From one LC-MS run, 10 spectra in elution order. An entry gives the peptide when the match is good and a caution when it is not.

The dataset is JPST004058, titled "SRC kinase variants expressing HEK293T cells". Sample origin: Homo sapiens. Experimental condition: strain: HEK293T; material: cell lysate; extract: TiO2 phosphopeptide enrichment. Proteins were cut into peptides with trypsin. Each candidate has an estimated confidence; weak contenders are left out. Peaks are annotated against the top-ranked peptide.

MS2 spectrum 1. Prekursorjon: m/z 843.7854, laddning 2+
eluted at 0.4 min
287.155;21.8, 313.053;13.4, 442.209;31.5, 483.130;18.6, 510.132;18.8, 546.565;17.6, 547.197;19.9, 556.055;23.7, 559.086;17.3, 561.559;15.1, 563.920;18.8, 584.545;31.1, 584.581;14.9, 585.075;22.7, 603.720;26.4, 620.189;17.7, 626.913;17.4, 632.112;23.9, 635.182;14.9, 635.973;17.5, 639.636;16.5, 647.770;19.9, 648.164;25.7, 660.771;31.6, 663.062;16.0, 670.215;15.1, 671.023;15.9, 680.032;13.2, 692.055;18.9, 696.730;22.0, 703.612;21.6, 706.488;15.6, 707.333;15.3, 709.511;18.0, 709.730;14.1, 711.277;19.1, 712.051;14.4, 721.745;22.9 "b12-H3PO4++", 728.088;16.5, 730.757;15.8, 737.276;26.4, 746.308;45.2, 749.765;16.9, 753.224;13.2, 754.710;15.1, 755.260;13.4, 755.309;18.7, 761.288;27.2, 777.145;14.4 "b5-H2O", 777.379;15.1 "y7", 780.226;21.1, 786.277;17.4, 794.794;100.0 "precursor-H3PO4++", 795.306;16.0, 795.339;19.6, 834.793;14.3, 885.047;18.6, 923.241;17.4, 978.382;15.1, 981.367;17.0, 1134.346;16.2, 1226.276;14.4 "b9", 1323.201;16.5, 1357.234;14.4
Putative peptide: S[Phospho]RS[Phospho]HS[Phospho]DNDSQVSK
Chance of being right: 30%
Close rivals: S[Phospho]RSHS[Phospho]DNDSQVS[Phospho]K (5%); S[Phospho]RSHSDNDS[Phospho]QVS[Phospho]K (5%)
The doubt is over which residue is modified.

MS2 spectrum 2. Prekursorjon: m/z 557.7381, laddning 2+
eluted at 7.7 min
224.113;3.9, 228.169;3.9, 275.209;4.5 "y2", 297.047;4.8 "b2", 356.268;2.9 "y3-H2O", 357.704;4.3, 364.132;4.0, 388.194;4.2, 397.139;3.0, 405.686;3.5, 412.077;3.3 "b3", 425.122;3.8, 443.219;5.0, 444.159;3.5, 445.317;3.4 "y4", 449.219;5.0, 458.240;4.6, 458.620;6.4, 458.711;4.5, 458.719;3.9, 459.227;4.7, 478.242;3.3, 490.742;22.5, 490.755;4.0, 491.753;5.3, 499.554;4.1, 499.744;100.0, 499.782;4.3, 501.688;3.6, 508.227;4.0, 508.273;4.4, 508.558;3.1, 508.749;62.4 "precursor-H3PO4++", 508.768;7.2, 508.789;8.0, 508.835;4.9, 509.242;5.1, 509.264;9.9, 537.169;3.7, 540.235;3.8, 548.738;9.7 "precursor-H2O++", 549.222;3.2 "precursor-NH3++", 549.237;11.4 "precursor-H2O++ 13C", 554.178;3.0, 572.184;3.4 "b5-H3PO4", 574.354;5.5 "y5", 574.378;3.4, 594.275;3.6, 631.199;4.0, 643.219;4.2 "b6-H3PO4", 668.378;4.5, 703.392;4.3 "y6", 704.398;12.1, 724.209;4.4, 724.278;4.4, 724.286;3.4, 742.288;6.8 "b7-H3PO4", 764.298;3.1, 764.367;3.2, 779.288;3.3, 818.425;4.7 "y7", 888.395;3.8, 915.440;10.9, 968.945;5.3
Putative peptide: ES[Phospho]DEEAVKK
Chance of being right: 85%
Formula: C42H72N11O22P | Monoisotopic mass: 1113.4591 Da | Bond coverage: 5 of 8 | Protein match: U4/U6 small nuclear ribonucleoprotein Prp3 (PRPF3, O43395) | Residues: 618-626 | Specificity: one end was not made by the enzyme

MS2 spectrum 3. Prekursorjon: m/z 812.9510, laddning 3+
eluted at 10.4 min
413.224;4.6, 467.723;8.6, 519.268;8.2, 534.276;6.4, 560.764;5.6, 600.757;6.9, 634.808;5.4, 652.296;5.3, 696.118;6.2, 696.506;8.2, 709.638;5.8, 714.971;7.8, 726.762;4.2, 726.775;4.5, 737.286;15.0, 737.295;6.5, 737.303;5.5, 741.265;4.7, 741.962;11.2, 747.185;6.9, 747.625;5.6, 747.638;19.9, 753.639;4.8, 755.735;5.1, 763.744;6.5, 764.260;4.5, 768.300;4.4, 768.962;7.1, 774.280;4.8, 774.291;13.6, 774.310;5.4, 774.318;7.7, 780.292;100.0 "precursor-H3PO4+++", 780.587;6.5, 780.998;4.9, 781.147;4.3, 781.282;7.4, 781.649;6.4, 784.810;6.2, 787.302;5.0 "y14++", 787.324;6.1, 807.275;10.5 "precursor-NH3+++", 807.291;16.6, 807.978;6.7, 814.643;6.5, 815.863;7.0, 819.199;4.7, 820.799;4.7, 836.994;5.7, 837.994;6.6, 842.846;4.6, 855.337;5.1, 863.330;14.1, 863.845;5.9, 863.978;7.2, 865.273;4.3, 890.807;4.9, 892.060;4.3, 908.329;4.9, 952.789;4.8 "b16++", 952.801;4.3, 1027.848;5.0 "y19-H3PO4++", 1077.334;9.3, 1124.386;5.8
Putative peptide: RQSS[Phospho]S[Phospho]SAGDS[Phospho]DGEREDSAAER
Chance of being right: 10%
Close rivals: RQSSS[Phospho]S[Phospho]AGDS[Phospho]DGEREDSAAER (5%); RQS[Phospho]SS[Phospho]SAGDS[Phospho]DGEREDSAAER (5%); RQS[Phospho]S[Phospho]SSAGDS[Phospho]DGEREDSAAER (5%)
The doubt is over which residue is modified.

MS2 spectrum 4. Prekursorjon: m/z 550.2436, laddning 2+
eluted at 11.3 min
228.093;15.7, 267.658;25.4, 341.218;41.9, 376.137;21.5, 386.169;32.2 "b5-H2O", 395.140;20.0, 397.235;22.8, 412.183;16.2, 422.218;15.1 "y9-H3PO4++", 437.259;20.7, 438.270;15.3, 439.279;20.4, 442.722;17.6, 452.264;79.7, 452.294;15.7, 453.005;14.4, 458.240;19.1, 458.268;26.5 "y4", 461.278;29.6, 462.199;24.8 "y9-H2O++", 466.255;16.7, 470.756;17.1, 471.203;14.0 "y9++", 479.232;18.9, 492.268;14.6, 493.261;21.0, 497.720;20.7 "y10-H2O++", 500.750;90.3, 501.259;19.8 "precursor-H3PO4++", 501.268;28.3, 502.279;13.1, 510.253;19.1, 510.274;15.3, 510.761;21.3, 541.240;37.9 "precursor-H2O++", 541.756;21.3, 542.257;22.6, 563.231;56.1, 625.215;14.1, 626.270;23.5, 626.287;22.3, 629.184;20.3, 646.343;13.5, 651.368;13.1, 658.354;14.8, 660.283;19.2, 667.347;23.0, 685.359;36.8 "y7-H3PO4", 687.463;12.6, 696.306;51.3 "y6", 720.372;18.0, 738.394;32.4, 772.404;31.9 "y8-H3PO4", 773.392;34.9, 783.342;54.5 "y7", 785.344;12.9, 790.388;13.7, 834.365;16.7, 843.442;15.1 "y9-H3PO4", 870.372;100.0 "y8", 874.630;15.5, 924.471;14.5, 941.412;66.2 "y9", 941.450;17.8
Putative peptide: SAASSAS[Phospho]PVSR
Chance of being right: 98%
Formula: C40H71N14O20P | Monoisotopic mass: 1098.4707 Da | Bond coverage: 5 of 10 | Protein match: DNA repair protein XRCC1 (XRCC1, P18887) | Residues: 220-230 | Specificity: one end was not made by the enzyme

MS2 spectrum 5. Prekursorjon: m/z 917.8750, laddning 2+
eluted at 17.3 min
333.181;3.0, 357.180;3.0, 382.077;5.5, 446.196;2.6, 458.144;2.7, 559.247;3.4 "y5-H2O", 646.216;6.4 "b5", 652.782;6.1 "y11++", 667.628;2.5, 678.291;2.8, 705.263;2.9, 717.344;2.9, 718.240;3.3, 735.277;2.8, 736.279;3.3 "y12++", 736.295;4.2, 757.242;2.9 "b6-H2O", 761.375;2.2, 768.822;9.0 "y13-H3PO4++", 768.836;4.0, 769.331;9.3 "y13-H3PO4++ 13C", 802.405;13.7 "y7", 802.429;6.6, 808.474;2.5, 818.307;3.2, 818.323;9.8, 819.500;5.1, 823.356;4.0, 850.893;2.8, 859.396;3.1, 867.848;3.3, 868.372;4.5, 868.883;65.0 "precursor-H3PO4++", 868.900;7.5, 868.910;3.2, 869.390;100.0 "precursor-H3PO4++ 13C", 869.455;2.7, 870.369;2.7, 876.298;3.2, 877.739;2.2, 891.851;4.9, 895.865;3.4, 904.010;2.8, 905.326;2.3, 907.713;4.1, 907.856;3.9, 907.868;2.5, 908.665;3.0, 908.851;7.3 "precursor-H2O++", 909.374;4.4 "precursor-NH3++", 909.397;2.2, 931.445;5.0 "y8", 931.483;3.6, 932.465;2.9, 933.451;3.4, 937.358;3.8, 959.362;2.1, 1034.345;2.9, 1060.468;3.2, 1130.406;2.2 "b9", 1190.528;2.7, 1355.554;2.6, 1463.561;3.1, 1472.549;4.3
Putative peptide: TVYS[Phospho]DEEEPKDESAR
Chance of being right: 65%

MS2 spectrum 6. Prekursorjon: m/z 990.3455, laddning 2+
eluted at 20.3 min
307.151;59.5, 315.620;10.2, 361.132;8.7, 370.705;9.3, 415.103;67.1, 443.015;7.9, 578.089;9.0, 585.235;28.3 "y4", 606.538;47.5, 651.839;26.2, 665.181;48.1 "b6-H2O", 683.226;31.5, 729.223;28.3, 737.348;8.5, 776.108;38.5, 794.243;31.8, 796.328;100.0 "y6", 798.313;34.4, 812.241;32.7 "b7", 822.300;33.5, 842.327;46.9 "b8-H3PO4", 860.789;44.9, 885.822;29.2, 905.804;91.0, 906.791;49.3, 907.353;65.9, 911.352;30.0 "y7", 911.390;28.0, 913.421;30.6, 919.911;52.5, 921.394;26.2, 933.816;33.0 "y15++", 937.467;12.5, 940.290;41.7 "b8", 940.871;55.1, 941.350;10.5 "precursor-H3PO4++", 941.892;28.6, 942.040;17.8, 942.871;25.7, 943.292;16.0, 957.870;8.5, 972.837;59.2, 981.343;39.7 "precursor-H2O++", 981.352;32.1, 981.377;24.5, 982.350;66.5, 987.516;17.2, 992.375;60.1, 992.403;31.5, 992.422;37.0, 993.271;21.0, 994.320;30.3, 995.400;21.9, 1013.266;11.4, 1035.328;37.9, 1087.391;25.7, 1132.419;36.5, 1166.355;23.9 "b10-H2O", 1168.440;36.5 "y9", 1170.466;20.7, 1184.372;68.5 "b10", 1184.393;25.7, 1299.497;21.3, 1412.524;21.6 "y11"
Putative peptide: LGS[Phospho]DDDEQEDPNDYC[Carbamidomethyl]K
Chance of being right: 75%

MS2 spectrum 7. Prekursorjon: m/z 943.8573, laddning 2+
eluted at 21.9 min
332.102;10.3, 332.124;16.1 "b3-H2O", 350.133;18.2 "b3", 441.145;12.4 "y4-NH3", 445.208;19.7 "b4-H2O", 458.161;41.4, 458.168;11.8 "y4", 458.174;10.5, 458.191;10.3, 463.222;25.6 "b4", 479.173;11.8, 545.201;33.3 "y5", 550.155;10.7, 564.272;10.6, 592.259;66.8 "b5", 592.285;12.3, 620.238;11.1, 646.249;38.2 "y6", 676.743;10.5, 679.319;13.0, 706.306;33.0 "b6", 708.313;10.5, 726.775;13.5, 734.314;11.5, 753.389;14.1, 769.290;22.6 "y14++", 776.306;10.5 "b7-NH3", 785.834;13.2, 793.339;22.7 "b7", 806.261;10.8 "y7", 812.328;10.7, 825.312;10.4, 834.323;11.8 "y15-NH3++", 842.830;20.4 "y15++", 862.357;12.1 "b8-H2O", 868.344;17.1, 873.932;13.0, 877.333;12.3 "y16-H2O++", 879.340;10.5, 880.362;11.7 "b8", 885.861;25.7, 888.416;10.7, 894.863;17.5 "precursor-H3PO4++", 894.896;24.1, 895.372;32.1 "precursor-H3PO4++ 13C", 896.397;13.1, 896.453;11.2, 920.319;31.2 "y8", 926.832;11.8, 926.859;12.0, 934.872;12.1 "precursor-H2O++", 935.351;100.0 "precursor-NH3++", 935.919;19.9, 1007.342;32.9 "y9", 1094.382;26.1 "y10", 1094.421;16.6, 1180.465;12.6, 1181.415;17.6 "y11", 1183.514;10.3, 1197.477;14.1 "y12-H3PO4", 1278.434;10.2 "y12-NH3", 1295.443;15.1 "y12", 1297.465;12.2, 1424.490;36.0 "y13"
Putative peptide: DSFIENSSSNC[Carbamidomethyl]TSGSS[Phospho]K
Chance of being right: 55%
Close rivals: DSFIENSSSNC[Carbamidomethyl]TSGS[Phospho]SK (40%)
The doubt is over which residue is modified.
Protein match: Ataxin-2 (ATXN2, Q99700) | Residues: 842-858

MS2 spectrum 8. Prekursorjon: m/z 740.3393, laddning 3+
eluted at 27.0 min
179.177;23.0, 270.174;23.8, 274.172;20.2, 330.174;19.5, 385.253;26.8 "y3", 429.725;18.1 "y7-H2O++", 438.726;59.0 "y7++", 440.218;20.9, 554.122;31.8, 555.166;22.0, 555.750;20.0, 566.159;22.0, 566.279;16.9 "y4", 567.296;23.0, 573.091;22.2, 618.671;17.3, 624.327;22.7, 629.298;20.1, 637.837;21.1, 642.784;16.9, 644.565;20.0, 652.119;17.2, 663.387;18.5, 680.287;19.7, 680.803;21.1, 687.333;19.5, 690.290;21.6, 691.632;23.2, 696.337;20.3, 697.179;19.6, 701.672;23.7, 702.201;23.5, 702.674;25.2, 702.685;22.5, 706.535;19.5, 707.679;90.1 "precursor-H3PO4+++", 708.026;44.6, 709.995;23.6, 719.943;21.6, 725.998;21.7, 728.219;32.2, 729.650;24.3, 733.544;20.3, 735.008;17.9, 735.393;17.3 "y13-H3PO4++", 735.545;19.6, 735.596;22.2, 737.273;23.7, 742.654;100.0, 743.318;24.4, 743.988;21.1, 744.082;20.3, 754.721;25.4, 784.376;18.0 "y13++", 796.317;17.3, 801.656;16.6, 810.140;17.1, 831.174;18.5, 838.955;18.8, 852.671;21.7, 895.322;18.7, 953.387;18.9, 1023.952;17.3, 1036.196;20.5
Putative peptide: SGTT[Phospho]PKPVINST[Phospho]PGRT[Phospho]PLR
Chance of being right: 20%
Close rivals: SGTT[Phospho]PKPVINS[Phospho]TPGRT[Phospho]PLR (10%); S[Phospho]GTTPKPVINST[Phospho]PGRT[Phospho]PLR (5%)
The doubt is over which residue is modified.

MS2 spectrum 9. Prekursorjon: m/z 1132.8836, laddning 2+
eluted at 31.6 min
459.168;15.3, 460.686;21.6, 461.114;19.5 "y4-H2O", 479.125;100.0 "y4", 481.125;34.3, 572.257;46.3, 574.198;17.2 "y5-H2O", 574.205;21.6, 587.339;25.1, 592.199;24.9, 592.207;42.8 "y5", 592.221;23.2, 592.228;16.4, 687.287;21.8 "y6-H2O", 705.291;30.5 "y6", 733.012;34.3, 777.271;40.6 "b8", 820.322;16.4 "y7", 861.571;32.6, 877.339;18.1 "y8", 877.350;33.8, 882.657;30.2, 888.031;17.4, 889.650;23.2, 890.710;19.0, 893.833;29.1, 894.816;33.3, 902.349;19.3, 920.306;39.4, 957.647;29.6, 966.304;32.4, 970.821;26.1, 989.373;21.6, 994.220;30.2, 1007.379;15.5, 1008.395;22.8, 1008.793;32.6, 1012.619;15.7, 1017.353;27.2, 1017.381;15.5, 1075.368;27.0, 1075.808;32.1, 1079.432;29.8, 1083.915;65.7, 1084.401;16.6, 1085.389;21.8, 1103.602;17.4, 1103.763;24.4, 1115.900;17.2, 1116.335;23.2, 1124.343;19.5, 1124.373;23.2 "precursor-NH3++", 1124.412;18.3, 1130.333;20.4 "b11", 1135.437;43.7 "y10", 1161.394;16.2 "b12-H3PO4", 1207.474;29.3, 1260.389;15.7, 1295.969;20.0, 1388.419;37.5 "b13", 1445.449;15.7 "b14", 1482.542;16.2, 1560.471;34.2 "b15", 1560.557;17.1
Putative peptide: MESEGGADDS[Phospho]AEEGDLLDDDD
Chance of being right: 85%
Formula: C83H126N21O49PS | Monoisotopic mass: 2263.7472 Da | Bond coverage: 7 of 20 | Protein match: Heterogeneous nuclear ribonucleoproteins C1/C2 (HNRNPC, P07910) | Residues: 251-271 | Specificity: one end was not made by the enzyme

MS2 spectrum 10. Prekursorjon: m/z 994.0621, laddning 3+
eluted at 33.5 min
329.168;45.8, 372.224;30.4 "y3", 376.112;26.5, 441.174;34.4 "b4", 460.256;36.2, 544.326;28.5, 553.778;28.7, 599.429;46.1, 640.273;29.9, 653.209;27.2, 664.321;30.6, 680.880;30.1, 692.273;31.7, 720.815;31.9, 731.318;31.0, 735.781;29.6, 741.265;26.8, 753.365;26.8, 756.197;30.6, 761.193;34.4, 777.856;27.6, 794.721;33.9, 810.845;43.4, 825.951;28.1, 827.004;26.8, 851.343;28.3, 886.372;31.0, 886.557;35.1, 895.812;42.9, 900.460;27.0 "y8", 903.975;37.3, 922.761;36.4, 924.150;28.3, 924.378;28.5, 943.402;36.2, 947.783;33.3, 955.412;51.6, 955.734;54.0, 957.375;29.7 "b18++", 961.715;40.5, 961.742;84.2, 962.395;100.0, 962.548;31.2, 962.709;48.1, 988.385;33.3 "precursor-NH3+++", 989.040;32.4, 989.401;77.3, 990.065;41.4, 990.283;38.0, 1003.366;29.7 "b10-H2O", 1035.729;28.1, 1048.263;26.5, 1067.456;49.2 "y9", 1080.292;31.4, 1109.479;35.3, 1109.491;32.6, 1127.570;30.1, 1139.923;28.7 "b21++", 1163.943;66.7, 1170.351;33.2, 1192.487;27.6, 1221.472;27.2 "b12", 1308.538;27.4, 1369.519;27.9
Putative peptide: SHSESAS[Phospho]PSALSSS[Phospho]PNNLS[Phospho]PTGWSQPK
Chance of being right: 15%
Close rivals: SHSESAS[Phospho]PS[Phospho]ALSSSPNNLS[Phospho]PTGWSQPK (10%)
The doubt is over which residue is modified.